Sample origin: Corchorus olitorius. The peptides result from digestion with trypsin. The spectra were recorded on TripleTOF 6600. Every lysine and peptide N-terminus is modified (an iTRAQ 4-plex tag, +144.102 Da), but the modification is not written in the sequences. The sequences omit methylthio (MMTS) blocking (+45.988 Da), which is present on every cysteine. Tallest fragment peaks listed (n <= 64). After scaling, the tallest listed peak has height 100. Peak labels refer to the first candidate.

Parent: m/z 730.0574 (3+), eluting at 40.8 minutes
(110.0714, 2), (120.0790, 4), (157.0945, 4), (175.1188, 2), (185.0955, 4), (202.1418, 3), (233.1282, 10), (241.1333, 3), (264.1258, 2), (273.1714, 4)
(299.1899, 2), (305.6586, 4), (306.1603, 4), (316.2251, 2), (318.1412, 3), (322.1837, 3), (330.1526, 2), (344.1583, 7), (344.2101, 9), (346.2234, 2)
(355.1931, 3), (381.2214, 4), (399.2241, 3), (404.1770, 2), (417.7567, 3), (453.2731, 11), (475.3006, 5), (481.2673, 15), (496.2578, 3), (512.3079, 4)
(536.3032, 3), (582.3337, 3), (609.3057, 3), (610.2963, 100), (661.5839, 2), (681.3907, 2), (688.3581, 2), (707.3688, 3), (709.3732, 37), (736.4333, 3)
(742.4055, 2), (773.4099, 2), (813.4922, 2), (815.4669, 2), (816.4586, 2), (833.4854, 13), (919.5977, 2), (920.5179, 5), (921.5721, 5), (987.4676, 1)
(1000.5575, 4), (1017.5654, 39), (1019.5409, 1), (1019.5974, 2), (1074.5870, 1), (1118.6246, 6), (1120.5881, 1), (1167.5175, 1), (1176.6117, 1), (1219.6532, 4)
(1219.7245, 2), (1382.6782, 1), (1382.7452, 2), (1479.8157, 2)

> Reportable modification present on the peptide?
The answer is no.

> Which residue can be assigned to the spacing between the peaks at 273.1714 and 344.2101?
Subtraction gives 71.0387, which matches the residue mass of alanine (A) (71.0371).

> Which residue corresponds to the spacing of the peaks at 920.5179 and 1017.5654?
With a residue mass of 97.0528, proline (P) matches the gap of 97.0475.

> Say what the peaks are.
[(110.0714, "immonium H"), (120.0790, "immonium F"), (175.1188, "y1"), (241.1333, "b4 2+"), (273.1714, "b2"), (305.6586, "b5 2+"), (322.1837, "y2"), (344.2101, "b3"), (355.1931, "b6 2+"), (399.2241, "int. PSLT"), (481.2673, "b4"), (512.3079, "int. PSLTL"), (610.2963, "b5"), (709.3732, "b6"), (736.4333, "y6"), (815.4669, "y7-H2O"), (816.4586, "y7-NH3"), (833.4854, "y7"), (920.5179, "y8"), (1000.5575, "y9-NH3"), (1017.5654, "y9"), (1118.6246, "y10"), (1219.6532, "y11"), (1382.7452, "y12")]

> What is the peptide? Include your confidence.
GAAHEVPYTTPSPSLTLFR - 0.99

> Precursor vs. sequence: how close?
The m/z should be 730.0555 in theory, so the error is +2.6 ppm.

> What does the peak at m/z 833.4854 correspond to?
The signal at m/z 833.4854 corresponds to y7, namely the last 7 residues (PSLTLFR), charge 1+.

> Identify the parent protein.
Carboxypeptidase (COLO4_23040, A0A1R3IIM8), residues 550 to 568.

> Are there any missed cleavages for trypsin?
None.